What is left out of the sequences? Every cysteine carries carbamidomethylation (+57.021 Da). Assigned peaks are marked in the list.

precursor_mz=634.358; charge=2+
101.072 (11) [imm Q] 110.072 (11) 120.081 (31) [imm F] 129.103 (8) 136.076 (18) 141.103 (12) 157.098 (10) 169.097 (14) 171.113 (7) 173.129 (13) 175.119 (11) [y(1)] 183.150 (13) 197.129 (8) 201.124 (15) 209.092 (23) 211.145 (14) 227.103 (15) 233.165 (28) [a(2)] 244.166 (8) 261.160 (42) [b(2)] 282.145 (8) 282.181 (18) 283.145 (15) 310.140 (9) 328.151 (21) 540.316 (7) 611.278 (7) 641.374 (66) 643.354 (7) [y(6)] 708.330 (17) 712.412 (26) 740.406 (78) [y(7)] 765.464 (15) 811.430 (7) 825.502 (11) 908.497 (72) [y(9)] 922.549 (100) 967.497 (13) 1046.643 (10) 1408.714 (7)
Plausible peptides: {"FLVPAPGVSPQR": "probable, 90%"}
PTMs: none | Calculated mass: 1266.7085 Da | Share of listed intensity explained: 34% | Bonds covered: 5 of 11 | From protein: General stress protein 16U (yceD13, A0ABY3ZC55) | Taxon: Streptomyces rimosus | Precursor neutral mass: 1266.701 Da

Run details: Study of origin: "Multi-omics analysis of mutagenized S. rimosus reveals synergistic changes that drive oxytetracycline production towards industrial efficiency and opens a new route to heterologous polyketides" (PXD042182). Organism(s): Streptomyces rimosus subsp. rimosus. Sample details: material: cells. Digestion protease: trypsin. What were the spectra measured on? Q Exactive HF. The peak lists were processed by MaxQuant, which moves fragments of known charge to their 1+ m/z.